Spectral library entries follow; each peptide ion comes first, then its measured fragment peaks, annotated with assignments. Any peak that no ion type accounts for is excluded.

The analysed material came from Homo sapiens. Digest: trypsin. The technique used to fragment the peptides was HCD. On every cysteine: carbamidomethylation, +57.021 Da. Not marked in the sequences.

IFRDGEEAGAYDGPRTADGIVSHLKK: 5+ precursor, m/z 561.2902
(989.950, 10) b19²⁺; (942.999, 12) y18²⁺; (878.971, 24) y16²⁺; (847.392, 37) b7; (797.438, 31) y15²⁺;
(739.927, 31) y14²⁺; (718.352, 37) b6; (690.358, 14) a6; (652.681, 21) y19³⁺; (629.001, 51) y18³⁺;
(612.384, 26) y5; (609.993, 20) y17³⁺; (598.297, 12) internal PRTADG; (586.315, 44) y16³⁺; (532.297, 19) y15³⁺ 13C;
(531.964, 17) y15³⁺; (493.618, 21) y14³⁺; (459.720, 8) b8²⁺; (441.282, 9) y8²⁺; (424.201, 24) b7²⁺;
(356.228, 13) y6²⁺; (306.694, 8) y5²⁺; (279.097, 9) internal YD; (275.208, 10) y2; (261.158, 7) b2;
(233.164, 18) a2; (187.072, 11) internal GE; (173.092, 9) internal TA; (159.076, 9) internal GE-CO; (155.081, 10) internal GP;
(147.113, 31) y1; (136.075, 100) imm. Y; (130.086, 13) y1-NH3; (129.102, 47) y1-H2O; (129.066, 24) internal AG;
(120.081, 54) imm. F; (110.071, 23) imm. H; (102.055, 48) imm. E; (101.071, 32) internal AG-CO
Chance of being right: 99%

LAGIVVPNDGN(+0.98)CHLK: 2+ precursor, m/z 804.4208
(1253.617, 22) y11; (1154.544, 22) y10; (1055.471, 100) y9; (729.346, 12) y6; (553.377, 5) b6;
(525.385, 4) a6; (454.309, 19) b5; (426.312, 12) a5; (409.287, 9) internal IVVP; (397.261, 3) y3;
(369.254, 2) internal GIVV; (355.238, 19) b4; (341.223, 27) internal AGIV; (327.243, 31) a4; (270.184, 12) internal GIV;
(242.153, 38) b3; (213.162, 3) internal IV; (185.167, 2) internal IV-CO; (185.131, 11) b2; (171.114, 3) internal GI;
(157.137, 3) a2; (147.115, 2) y1; (143.120, 12) internal GI-CO; (129.104, 1) y1-H2O; (110.073, 2) imm. H
Chance of being right: 98%

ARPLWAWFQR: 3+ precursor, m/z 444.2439
(707.356, 26) y5; (695.395, 28) b6; (667.400, 24) a6; (636.321, 49) y4; (624.359, 20) b5;
(619.296, 2) y4-NH3; (596.363, 19) a5; (450.243, 63) y3; (438.280, 32) b4; (433.217, 6) y3-NH3;
(421.254, 2) b4-NH3; (410.285, 19) a4; (334.153, 1) internal WF; (312.683, 4) b5²⁺; (310.151, 9) y4-NH3²⁺;
(306.159, 2) internal WF-CO; (303.174, 13) y2; (286.150, 10) y2-NH3; (276.134, 6) internal FQ; (258.123, 6) internal WA;
(230.127, 6) internal WA-CO; (228.144, 11) b2; (225.625, 2) y3²⁺; (211.142, 5) internal PL; (211.118, 21) b2-NH3;
(183.148, 9) internal PL-CO; (175.118, 23) y1; (159.091, 100) imm. W; (158.092, 2) y1-NH3; (120.080, 23) imm. F;
(112.087, 2) imm. R-NH3; (101.070, 2) imm. Q
Chance of being right: 99%